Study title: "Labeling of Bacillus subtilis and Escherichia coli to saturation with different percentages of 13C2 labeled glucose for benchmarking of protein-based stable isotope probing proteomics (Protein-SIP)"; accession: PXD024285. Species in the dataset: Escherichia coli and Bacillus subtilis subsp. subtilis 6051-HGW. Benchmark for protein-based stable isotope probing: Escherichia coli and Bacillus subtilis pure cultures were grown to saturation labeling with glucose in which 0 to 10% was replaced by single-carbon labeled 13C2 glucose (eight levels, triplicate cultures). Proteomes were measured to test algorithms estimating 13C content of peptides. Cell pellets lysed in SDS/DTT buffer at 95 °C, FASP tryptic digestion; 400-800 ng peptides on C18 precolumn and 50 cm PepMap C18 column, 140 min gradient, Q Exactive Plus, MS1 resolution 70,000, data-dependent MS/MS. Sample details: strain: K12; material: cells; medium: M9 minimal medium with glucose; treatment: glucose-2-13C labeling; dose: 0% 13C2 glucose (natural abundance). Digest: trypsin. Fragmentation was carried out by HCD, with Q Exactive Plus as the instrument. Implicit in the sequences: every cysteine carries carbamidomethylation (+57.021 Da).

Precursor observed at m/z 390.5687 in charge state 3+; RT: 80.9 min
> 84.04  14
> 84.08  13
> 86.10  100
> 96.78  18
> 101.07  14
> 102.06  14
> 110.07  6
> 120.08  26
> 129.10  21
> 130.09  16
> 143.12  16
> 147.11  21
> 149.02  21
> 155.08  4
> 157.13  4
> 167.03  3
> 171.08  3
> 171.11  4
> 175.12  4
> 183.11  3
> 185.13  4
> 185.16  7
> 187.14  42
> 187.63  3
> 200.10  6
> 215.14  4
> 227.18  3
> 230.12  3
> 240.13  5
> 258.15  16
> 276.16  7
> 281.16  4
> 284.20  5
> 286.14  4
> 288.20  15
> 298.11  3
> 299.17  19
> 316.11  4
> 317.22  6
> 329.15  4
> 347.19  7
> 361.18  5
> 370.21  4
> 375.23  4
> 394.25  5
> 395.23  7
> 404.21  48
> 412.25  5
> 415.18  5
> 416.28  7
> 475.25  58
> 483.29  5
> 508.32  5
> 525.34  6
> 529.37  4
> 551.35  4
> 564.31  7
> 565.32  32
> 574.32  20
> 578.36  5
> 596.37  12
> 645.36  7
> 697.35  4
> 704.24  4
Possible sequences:
#1 QVAILAVAGAEK - near certain
Modified residues: none
Chemical formula: C52H92N14O16
Precursor error: +2.3 ppm
Share of listed intensity explained: 64%
Cleavages seen: 9 of 11
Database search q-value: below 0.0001
Protein match: ATP synthase subunit b (atpF, P0ABA2)
Organism: Escherichia coli
Interpreted peaks: {"147.11": "y1+", "276.16": "y2+", "347.19": "y3+", "404.21": "y4+", "475.25": "y5+", "574.32": "y6+", "645.36": "y7+", "299.17": "b3+", "412.25": "b4+", "525.34": "b5+", "596.37": "b6+", "129.10": "y1-H2O+", "130.09": "y1-NH3+", "258.15": "y2-H2O+", "281.16": "b3-H2O+", "394.25": "b4-H2O+", "395.23": "b4-NH3+", "508.32": "b5-NH3+", "578.36": "b6-H2O+", "101.07": "a1+", "143.12": "int. VA-CO", "157.13": "int. AI-CO", "171.11": "int. VA", "185.13": "int. AI", "200.10": "int. AGA", "227.18": "int. IL", "284.20": "int. VAI", "84.04": "Imm-E-H2O", "84.08": "Imm-K-NH3", "86.10": "Imm-L/I", "102.06": "Imm-E"}
Likely also present: VGEEVEIVGIK [z=3] - b3+ 286.14, y3+ 317.22, b4+ 415.18, y4+ 416.28, y5+ 529.37